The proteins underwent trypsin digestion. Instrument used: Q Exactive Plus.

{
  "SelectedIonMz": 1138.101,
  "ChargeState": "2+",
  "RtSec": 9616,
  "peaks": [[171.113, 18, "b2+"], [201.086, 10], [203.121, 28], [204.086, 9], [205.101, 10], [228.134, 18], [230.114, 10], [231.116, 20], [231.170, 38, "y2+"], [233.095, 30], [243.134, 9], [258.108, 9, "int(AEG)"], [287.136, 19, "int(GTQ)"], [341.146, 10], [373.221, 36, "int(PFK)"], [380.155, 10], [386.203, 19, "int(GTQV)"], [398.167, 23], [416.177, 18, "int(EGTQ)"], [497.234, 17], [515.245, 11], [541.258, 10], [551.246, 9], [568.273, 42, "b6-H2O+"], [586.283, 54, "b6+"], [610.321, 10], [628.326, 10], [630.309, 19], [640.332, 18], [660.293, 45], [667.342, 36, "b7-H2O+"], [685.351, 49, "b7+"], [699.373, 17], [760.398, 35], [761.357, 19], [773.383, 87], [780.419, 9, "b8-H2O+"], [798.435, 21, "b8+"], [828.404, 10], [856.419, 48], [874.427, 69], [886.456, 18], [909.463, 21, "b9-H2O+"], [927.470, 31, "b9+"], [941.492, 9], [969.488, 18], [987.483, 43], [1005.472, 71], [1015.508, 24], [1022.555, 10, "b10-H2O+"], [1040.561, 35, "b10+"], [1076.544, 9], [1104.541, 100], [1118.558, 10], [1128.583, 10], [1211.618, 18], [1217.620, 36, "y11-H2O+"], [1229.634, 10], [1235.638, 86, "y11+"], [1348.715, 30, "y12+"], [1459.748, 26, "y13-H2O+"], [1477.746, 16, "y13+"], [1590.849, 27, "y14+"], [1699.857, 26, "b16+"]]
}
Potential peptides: {"VAEGTQVLELPFKGDDITMVL": "90%"}
Modified residues: none
Monoisotopic mass: 2274.1817 Da
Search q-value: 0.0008